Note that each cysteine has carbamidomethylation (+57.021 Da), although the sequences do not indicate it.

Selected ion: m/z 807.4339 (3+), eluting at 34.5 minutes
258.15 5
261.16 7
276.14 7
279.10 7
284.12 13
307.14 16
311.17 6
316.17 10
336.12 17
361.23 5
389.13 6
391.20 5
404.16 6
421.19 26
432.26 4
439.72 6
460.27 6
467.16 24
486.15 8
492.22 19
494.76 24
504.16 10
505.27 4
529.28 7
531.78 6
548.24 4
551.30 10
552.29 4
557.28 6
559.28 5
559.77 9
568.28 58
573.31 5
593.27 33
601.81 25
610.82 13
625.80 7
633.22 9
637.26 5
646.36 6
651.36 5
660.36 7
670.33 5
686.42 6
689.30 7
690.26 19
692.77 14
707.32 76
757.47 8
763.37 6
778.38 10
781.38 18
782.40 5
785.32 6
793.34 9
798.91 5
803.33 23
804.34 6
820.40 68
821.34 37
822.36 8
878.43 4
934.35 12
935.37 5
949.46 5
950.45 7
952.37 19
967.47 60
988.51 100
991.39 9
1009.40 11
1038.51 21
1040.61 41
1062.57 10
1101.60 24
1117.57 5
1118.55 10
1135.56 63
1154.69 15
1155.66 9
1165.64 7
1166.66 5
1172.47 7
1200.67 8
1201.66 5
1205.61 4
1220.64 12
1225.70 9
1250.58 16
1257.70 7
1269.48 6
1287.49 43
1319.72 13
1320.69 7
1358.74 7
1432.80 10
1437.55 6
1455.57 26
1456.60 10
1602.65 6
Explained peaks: 258.15 int TGV; 391.20 b8++; 439.72 b9++; 494.76 y9++; 505.27 y5; 531.78 b11++; 551.30 y10++; 573.31 b12-H2O++; 601.81 b13-H2O++; 610.82 b13++; 651.36 b14-H2O++; 660.36 b14++; 763.37 b8-H2O; 778.38 y7; 781.38 b8; 878.43 b9; 988.51 y9; 1062.57 b11; 1101.60 y10; 1200.67 y11; 1220.64 b13; 1257.70 y12; 1319.72 b14; 1358.74 y13; 1432.80 b15
Leading candidate: VGHTGTLDPLATGVLPLCLGEATK
Estimated confidence: fairly high
Elemental formula: C106H178N28O34S | Calculated mass: 2419.2781 Da | Error: +0.7 ppm | Matched intensity: 24% | Cleavages seen: 9 of 23 | Species: Myxococcus xanthus
Likely also present: TGDDDFGLMGYDPAFLNTANCK, 3+, precursor 808.02. Ions: 307.14 y2; 389.13 b4; 421.19 y3; 492.22 y4; 504.16 b5; 593.27 y5; 707.32 y6; 820.40 y7; 821.34 b8; 952.37 b9; 967.47 y8; 1009.40 b10; 1038.51 y9; 1135.56 y10; 1287.49 b12; 1602.65 b15

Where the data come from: Sampled organism(s): Myxococcus xanthus DK 1622. The digesting enzyme was trypsin. Setup: Orbitrap Exploris 480, HCD.